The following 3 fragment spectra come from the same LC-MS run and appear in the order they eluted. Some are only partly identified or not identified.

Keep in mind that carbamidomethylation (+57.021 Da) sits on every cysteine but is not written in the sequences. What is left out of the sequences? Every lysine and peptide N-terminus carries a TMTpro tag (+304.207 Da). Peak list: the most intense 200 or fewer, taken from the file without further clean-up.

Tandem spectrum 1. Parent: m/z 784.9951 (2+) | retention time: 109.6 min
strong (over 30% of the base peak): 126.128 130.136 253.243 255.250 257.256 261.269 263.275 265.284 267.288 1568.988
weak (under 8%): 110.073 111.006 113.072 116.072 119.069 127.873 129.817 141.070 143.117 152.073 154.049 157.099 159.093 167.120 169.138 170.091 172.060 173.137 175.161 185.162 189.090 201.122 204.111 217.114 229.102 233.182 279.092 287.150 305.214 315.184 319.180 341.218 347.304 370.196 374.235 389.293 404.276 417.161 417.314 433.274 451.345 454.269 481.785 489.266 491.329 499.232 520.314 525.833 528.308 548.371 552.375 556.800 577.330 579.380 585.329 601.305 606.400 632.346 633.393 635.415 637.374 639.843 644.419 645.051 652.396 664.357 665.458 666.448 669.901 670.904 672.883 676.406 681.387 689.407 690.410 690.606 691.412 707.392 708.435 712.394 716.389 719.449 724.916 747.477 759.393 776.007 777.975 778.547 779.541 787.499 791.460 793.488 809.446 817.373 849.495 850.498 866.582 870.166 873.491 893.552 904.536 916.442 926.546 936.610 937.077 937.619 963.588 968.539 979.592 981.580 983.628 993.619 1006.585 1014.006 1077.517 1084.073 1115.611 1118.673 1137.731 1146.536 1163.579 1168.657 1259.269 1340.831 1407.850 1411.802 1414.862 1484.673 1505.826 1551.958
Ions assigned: 126.128 reporter ion; 130.136 reporter ion; 305.214 whole tag; 433.274 b1+; 520.314 b2+; 552.375 y2+; 633.393 b3+; 665.458 y3+; 776.007 p-H2O++; 778.547 y4+; 791.460 b5+; 904.536 b6+; 936.610 y6+; 937.619 y6+ isotope; 1118.673 b8+; 1568.988 p+
ID: QSIGTLLTK
Certainty: 90%
Theoretical neutral mass: 1567.9794 Da
Precursor error: -2.4 ppm
Matched intensity: 33%
Bonds covered: 7 of 8
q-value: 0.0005
Neutral mass: 1567.976 Da

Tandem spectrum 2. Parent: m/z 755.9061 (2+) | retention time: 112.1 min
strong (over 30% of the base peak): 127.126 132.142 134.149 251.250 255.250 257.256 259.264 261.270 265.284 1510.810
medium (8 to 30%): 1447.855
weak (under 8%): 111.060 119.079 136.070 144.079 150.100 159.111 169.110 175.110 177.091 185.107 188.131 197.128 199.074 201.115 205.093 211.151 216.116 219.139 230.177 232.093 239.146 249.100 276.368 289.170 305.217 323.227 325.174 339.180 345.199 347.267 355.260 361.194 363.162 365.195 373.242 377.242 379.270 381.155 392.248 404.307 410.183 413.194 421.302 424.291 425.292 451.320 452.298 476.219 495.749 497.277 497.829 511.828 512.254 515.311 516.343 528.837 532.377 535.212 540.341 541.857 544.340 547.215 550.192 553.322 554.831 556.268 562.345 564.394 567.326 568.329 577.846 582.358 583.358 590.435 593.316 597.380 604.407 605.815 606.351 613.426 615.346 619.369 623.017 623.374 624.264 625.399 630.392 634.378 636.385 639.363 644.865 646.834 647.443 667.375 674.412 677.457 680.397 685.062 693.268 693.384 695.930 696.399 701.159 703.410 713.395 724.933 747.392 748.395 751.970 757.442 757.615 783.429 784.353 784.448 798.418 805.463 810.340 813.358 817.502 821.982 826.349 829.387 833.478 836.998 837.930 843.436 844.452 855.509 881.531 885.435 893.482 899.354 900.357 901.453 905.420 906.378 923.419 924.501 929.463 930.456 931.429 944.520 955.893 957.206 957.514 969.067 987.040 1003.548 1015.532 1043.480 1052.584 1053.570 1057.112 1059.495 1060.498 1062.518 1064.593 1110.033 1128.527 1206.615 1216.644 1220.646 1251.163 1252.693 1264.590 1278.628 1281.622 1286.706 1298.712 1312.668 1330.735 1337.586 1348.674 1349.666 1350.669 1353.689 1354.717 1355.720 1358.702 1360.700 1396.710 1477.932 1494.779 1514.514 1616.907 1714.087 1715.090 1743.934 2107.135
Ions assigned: 127.126 reporter ion; 132.142 reporter ion; 134.149 reporter ion; 305.217 whole tag; 424.291 a1+; 425.292 a1+ isotope; 451.320 y1+; 553.322 b2+; 582.358 y2+; 583.358 y2+ isotope; 667.375 b3+; 713.395 y3+; 747.392 p-NH3++; 798.418 b4+; 844.452 y4+; 929.463 b5+; 1043.480 b6-NH3+; 1510.810 p+
ID: FTNMMMK
Certainty: 90%
Theoretical neutral mass: 1509.8003 Da
Precursor error: -1.8 ppm
Matched intensity: 29%
Bonds covered: 5 of 6
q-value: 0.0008
Neutral mass: 1509.798 Da

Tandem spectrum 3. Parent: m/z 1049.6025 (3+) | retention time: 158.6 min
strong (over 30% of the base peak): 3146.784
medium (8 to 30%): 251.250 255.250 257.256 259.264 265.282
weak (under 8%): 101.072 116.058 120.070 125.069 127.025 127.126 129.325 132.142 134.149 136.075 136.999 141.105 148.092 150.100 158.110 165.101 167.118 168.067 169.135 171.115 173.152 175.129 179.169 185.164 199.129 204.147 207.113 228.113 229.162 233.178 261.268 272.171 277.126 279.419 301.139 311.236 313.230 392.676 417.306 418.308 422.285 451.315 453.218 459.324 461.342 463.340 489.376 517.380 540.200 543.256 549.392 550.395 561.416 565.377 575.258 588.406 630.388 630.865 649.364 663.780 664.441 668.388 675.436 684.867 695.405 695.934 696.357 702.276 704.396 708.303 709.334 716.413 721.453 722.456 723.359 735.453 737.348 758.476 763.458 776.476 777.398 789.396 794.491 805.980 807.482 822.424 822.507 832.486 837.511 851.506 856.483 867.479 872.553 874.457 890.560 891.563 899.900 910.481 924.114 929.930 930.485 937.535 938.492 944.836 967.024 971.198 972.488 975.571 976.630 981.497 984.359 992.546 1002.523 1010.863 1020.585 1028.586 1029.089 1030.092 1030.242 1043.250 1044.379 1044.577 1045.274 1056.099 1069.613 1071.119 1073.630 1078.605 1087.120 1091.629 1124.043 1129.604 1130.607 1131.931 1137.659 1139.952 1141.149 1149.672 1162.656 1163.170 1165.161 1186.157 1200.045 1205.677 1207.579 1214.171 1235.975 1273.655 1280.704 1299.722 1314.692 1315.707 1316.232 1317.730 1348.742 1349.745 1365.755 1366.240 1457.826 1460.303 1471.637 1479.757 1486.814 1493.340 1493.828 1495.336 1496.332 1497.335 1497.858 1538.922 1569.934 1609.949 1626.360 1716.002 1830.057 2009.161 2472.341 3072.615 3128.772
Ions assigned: 127.126 reporter ion; 132.142 reporter ion; 134.149 reporter ion; 451.315 y1+; 489.376 a2+; 550.395 y2+; 588.406 b3+; 664.441 y3+; 675.436 b4+; 721.453 y4+; 722.456 y4+ isotope; 758.476 b5-H2O+; 776.476 b5+; 822.507 y5+; 1028.586 y12++; 1029.089 y12++ isotope; 1073.630 b8-H2O+; 1091.629 b8+; 1129.604 y14++; 1163.170 b15++; 1186.157 y15++; 1299.722 b10-H2O+; 1315.707 y18++; 1317.730 b10+; 1348.742 b19++; 1569.934 y8+; 1830.057 y10+; 2472.341 y16+; 3146.784 p+
ID: IVASTLSDPELFKEWTGNVK
Certainty: 60%
Neutral mass: 3145.786 Da

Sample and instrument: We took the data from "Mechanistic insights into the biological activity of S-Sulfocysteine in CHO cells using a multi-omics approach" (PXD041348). Species of origin: Cricetulus griseus. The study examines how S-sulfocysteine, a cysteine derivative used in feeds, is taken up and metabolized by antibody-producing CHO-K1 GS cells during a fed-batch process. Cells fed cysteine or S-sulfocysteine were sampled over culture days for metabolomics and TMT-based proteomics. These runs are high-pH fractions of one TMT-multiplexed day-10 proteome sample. Recorded for this sample: run type: fraction series; strain: CHO-K1 GS; material: cells; extract: tryptic peptides, high pH reversed-phase fraction; fraction: fraction 4. enzyme=trypsin. What were the spectra measured on? timsTOF Pro.